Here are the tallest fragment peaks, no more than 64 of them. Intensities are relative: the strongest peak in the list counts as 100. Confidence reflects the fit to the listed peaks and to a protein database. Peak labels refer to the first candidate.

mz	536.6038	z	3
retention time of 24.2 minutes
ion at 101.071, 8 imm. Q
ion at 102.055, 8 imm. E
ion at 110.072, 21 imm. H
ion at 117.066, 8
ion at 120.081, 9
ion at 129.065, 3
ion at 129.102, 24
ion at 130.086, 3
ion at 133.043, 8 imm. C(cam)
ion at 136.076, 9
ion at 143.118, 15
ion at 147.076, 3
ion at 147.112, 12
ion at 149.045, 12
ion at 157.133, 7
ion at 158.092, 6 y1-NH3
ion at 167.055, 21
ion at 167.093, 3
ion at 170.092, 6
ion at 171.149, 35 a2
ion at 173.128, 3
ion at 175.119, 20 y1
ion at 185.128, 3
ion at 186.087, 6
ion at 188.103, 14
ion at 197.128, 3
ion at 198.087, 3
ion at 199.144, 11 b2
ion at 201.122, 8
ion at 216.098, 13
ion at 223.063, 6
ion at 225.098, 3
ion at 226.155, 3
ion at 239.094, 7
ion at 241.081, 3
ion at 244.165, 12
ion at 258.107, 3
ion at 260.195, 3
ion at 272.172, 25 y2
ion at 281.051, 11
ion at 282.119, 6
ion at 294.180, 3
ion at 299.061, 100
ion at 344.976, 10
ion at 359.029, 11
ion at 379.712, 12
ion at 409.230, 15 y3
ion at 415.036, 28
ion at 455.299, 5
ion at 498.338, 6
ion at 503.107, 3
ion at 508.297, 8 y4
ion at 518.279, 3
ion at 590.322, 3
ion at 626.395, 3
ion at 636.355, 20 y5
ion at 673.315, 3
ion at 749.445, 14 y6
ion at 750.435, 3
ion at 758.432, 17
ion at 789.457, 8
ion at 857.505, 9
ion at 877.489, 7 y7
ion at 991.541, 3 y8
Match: VVEEC(+57.02)NQIQVHPR
Match confidence: 99%
Other candidates: -
Bond coverage: 9 of 12
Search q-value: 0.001
Measured neutral mass: 1606.790 Da

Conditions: Proteolytic enzyme: trypsin. Fragmentation by HCD; spectra measured on Q Exactive.